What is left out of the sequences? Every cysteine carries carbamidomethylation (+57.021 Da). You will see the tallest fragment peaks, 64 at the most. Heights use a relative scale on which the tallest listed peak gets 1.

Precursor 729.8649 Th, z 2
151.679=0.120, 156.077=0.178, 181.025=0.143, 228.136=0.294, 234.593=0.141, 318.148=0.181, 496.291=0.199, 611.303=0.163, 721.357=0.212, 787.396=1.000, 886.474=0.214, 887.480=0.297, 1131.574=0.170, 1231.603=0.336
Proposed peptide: LNTDEVQYIVQH (90%)
Molecular formula: C64H99N17O22 | Monoisotopic mass: 1457.7151 Da | Precursor error: +0.1 ppm | From protein: Long-chain-fatty-acid--CoA ligase (FEAC_01680, A0A0D8FYC7) | Precursor neutral mass: 1457.715 Da | Stretches of unproven order: L1-N2, T3-E5, V6-Y8, I9-Q11
Peak labels: 156.077 = y1, 228.136 = b2, 496.291 = y4, 721.357 = p-NH3++, 886.474 = y7, 1231.603 = y10

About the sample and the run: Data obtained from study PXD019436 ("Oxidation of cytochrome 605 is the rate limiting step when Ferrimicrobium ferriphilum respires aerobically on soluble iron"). Source species: Ferrimicrobium acidiphilum DSM 19497. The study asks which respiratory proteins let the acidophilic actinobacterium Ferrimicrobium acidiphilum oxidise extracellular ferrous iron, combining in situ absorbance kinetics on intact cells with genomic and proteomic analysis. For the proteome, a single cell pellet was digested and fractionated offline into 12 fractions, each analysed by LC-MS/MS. Experimental condition: strain: DSM 19497; material: cells. Protein digestion was performed with trypsin. For these measurements the instrument was Orbitrap Fusion and fragmentation was done by HCD.